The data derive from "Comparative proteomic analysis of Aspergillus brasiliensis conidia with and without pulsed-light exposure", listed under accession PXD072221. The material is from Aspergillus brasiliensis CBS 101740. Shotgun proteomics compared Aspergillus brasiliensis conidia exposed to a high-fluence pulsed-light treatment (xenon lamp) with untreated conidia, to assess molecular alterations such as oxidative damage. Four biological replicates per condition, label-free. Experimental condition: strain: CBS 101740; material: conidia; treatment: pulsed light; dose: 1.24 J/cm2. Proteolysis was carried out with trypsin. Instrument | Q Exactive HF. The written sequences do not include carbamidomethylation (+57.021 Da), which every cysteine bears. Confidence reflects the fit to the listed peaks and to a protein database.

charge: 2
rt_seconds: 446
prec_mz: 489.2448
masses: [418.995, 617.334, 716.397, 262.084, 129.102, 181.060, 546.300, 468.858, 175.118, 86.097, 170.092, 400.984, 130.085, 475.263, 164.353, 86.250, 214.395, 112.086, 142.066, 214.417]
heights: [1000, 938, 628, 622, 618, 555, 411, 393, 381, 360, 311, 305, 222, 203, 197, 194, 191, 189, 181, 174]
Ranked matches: {"NM[Oxidation]VAASVNR": "very strong"}
Modifications: oxidation on M2 | Calculated mass: 976.4760 Da | Explained intensity: 42% | From protein: Phosphoenolpyruvate carboxykinase (ATP) (ASPBRDRAFT_166695, A0A1L9V113) | Residues: 44-52 | Measured neutral mass: 976.475 Da | Order not fixed by the main ion series: N1-M2, S6-N8
Fragment ions: R-NH3 immonium (112.086), y1 (175.118), b2 (262.084), y4 (475.263), y5 (546.300), y6 (617.334), y7 (716.397)